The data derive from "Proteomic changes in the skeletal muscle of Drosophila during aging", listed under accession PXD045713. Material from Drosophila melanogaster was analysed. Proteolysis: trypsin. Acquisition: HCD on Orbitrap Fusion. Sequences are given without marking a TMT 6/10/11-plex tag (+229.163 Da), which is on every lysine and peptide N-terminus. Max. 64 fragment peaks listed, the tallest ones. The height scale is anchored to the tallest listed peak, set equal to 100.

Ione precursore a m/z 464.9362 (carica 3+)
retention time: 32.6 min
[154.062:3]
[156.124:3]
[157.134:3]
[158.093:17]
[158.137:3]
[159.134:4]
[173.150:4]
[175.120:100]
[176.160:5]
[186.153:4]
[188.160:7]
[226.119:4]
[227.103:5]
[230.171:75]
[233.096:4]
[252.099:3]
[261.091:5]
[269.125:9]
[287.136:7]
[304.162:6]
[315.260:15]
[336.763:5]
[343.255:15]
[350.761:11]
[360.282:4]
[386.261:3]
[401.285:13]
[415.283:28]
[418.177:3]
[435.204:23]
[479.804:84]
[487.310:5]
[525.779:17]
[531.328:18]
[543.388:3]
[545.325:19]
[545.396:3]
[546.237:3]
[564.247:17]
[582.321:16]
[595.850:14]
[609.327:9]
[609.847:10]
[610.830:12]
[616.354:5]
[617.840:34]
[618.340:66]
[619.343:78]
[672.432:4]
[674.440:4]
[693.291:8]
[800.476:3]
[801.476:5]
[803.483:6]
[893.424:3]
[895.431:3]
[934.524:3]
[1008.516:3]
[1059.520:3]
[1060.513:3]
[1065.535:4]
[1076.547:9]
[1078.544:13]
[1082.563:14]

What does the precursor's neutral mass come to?
Mass (neutral) 1391.787 Da, computed as (m/z − 1.00728) × 3.

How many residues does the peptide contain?
A total of 7 residues.

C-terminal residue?
Arginine (R).

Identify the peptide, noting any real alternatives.
IKEEMER
Posterior probability: 99%

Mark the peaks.
175.120 y1, 479.804 b4(2+), 230.171 cleaved tag, 415.283 b3(2+), 435.204 y3, 545.325 b5(2+), 525.779 y6(2+), 564.247 y4, 158.093 y1-17, 315.260 a1, 343.255 b1, 350.761 b2(2+), 609.847 b6(2+), 693.291 y5, 287.136 y2-17, 304.162 y2, 261.091 int EM, 616.354 int KEE, 487.310 int KE, 233.096 int EM-28, 418.177 y3-17, 546.237 y4-18

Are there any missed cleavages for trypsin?
1, namely after K2.